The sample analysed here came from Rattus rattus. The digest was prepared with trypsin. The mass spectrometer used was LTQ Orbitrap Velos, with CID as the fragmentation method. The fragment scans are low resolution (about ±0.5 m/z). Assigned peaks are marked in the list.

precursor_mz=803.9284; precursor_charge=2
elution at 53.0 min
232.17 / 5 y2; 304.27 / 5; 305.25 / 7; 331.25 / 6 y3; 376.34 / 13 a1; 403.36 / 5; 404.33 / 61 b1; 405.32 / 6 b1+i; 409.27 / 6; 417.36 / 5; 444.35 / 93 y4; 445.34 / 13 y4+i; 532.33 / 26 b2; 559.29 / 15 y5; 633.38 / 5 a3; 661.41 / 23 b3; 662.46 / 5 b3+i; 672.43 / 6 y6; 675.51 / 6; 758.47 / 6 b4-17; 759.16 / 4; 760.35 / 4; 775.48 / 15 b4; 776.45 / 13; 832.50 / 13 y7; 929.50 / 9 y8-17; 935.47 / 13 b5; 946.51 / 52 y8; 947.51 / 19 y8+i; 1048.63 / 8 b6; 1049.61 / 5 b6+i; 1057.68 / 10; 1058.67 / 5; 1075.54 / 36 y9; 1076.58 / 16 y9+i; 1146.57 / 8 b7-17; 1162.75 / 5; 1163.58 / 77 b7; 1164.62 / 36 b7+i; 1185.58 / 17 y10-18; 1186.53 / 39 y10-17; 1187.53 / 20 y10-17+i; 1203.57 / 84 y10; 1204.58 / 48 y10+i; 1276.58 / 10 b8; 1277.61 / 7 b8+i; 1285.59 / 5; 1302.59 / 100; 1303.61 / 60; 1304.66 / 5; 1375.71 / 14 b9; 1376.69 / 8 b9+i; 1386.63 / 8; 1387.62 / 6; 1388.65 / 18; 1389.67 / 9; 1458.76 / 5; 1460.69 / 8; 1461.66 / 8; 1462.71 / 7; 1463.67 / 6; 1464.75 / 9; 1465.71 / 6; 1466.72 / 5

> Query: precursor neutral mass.
Multiplying (m/z − 1.00728) by 2 gives a neutral mass of 1605.842 Da.

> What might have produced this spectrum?
(+304.21)-VQENC(+57.02)IDLVGR
Assignment confidence: very strong

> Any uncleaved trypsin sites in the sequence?
None present.

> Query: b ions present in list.
b1, b2, b3, b4, b5, b6, b7, b8 and b9.